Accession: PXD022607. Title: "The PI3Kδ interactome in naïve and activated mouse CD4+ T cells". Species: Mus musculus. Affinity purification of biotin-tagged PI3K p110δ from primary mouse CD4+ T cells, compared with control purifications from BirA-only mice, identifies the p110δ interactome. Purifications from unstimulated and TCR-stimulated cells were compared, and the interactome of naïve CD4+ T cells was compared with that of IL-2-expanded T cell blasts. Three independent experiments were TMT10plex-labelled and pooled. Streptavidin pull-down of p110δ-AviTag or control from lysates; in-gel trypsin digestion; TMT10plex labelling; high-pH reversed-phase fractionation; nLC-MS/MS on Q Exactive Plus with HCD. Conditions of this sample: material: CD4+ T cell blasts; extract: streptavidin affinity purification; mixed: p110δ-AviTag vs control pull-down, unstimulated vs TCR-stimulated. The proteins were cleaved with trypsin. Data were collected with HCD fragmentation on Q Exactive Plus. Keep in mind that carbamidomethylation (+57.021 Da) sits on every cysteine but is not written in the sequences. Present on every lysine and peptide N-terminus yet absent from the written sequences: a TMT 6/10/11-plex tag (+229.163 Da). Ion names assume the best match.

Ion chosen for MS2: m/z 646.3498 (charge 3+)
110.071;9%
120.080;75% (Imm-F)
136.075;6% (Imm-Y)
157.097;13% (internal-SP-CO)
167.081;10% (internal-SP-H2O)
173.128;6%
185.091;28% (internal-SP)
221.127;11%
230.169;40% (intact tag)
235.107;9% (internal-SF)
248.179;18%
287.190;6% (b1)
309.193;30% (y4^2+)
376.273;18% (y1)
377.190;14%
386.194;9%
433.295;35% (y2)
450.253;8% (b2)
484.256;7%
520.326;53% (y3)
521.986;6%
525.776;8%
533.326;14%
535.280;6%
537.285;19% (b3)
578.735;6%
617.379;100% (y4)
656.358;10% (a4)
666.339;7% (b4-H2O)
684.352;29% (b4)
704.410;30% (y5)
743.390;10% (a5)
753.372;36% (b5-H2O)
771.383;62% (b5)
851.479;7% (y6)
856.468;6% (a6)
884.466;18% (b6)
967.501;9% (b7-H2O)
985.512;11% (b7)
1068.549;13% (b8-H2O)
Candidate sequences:
1) GYSFSLTTFSPSGK (confidence 99%)
Formula: C84[13C]8H139N17[15N]2O26 | Error: -3.7 ppm | Matched intensity: 86% | Cleavages seen: 13 of 13 | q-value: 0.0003 | From protein: Proteasome subunit alpha type-2 (Psma2, P49722) | Protein positions: 5-18 | Observed mass: 1936.028 Da | Residues whose order the peaks leave open: none